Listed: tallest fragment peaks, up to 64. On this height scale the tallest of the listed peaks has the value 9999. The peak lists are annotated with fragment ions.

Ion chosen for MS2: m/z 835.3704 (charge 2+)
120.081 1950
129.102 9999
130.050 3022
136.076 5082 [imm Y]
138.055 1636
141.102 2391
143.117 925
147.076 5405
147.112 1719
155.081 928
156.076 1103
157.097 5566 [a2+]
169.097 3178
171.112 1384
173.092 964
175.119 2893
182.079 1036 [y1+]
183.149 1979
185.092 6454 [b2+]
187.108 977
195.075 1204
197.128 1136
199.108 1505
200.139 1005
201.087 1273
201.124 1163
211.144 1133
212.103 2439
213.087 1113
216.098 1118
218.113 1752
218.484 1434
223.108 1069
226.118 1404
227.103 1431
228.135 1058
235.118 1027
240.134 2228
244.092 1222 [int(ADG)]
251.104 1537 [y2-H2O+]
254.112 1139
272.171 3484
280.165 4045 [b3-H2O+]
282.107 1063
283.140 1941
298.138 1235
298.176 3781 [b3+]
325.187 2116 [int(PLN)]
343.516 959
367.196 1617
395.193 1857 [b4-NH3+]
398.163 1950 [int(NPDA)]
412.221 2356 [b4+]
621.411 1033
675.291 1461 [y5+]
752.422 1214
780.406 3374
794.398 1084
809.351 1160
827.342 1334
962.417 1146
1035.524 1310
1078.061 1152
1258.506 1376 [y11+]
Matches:
1. SPLNPDADGQKDYSY, 65%
2. other, 35%
Observed mass: 1668.726 Da

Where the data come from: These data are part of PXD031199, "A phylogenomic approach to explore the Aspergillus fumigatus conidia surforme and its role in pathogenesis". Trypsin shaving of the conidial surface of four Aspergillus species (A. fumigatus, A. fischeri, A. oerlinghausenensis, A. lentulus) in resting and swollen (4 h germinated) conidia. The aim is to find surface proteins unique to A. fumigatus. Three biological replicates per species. Conditions of this sample: material: conidial surface peptides (trypsin shaving); medium: potato dextrose agar. Digest: trypsin. Recorded on Q Exactive HF.